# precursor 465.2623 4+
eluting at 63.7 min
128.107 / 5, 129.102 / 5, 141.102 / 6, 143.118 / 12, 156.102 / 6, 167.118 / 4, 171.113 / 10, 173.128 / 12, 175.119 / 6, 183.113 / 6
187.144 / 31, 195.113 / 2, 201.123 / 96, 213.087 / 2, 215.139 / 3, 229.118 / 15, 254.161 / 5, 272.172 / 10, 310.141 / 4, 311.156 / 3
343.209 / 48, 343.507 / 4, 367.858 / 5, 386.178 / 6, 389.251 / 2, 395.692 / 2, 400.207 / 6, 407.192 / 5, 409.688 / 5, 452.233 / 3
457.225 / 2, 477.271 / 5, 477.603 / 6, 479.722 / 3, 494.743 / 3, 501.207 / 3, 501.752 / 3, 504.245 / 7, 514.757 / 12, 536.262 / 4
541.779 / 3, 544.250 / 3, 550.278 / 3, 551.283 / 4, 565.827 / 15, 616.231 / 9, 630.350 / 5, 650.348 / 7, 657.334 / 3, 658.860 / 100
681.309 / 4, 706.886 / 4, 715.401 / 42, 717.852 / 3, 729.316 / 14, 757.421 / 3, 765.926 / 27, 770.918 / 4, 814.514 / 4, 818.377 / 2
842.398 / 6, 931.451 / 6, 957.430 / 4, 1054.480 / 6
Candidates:
1) DIVTIGEC(+57.02)RPLSKTIR - 0.99
Modifications: carbamidomethylation on C8
Error: +3.2 ppm
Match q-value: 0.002
Protein's organism: Trichoplusia ni
Observed mass: 1857.020 Da
Residues the ladder does not order: D1-I2, C8-R9, P10-K13, T14-I15
Interpreted peaks: y1 +R 175.119; y3 +TI 389.251; y7 814.514; y9 2+ +C(+57.02)R 565.827; y10 2+ +E 630.350; y11 2+ +G 658.860; y12 2+ +I 715.401; y12 3+ 477.271; y13 2+ +T 765.926; b2 +DI 229.118; y11-NH3 2+ 650.348; y12-NH3 2+ 706.886; a2 201.123; int(IG-CO) 143.118; int(IG) 171.113; int(TI-CO) 187.144; int(TI) 215.139; int(RP) 254.161; y12 3+ 13C 477.603

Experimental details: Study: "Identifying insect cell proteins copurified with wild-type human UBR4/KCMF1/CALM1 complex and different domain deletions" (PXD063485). This sample is of Trichoplusia ni origin. Recorded for this sample: strain: High Five cells; material: purified recombinant human UBR4/KCMF1/CALM1 complex with copurified insect proteins; extract: HisTrap affinity and size-exclusion purification. Proteins were cut into peptides with Asp-N. Instrument and fragmentation method: Orbitrap Exploris 480, HCD.